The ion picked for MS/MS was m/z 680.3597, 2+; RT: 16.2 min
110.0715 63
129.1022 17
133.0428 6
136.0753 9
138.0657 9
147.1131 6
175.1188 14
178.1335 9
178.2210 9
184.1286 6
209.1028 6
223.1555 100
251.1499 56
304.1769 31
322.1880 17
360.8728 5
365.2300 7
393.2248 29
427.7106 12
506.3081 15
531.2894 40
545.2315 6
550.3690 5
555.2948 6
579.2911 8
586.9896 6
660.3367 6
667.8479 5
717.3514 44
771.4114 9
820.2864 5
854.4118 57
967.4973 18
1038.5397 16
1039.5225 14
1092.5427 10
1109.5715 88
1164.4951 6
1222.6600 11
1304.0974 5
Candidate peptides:
* HIAAIHGEPTASR: 99%
PTMs: none
Elemental formula: C58H94N20O18
Monoisotopic mass: 1358.7055 Da
Precursor error: -0.5 ppm
Bond coverage: 9 of 12
Measured neutral mass: 1358.705 Da
Ions assigned:
110.0715 63 imm H
129.1022 17 ?
133.0428 6 ?
136.0753 9 ?
138.0657 9 ?
147.1131 6 ?
175.1188 14 y1
178.1335 9 ?
178.2210 9 ?
184.1286 6 ?
209.1028 6 ?
223.1555 100 a2
251.1499 56 b2
304.1769 31 b3-H2O
322.1880 17 b3
360.8728 5 ?
365.2300 7 a4
393.2248 29 b4
427.7106 12 y8 2+
506.3081 15 b5
531.2894 40 y5
545.2315 6 ?
550.3690 5 ?
555.2948 6 y11 2+
579.2911 8 ?
586.9896 6 ?
660.3367 6 y6
667.8479 5 ?
717.3514 44 y7
771.4114 9 ?
820.2864 5 ?
854.4118 57 y8
967.4973 18 y9
1038.5397 16 y10
1039.5225 14 ?
1092.5427 10 y11-NH3
1109.5715 88 y11
1164.4951 6 ?
1222.6600 11 y12
1304.0974 5 ?

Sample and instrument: Experimental condition: run type: standard. Method used for fragmentation: HCD. The sample consists of synthetic peptides.